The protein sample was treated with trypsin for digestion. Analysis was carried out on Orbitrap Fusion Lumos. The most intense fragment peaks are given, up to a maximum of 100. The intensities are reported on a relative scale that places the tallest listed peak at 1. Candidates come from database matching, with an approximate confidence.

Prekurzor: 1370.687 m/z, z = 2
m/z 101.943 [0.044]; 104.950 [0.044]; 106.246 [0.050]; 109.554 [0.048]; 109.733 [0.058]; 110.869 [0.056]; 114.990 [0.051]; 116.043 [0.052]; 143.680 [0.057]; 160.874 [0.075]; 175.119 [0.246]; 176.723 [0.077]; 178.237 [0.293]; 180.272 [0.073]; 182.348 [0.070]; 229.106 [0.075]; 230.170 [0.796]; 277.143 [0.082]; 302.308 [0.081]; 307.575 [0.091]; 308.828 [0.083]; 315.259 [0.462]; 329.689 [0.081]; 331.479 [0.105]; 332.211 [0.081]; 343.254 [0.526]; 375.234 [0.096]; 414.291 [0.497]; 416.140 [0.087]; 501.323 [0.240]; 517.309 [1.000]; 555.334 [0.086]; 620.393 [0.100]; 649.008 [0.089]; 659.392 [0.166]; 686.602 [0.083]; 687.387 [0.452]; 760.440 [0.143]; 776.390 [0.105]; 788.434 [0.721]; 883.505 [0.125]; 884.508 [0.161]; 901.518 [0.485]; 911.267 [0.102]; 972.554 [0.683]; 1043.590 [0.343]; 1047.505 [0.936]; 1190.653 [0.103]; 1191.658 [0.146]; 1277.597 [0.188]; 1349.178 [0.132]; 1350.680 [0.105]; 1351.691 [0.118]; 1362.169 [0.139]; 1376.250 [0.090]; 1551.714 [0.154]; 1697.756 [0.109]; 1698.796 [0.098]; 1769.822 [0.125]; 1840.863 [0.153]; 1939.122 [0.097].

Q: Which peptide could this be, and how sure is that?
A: {"(tmt)-LASGETIAAFC(cam)LTEPSSGSDAASIR": 0.99}

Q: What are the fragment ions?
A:
175.119 y1
230.170 tag ion
315.259 a1
343.254 b1
375.234 y3
414.291 b2
501.323 b3
517.309 y5
659.392 a5
687.387 b5
760.440 a6
776.390 y8
788.434 b6
883.505 b7-H2O
901.518 b7
972.554 b8
1043.590 b9
1047.505 y11
1190.653 b10
1191.658 b10 isotope
1277.597 y13
1350.680 b11
1351.691 b11 isotope
1362.169 precursor-NH3(2+)

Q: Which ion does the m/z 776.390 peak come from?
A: The ion observed at m/z 776.390 is y8. It represents the last 8 residues (GSDAASIR), charge 1+.

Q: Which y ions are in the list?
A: y1, y3, y5, y8, y11 and y13.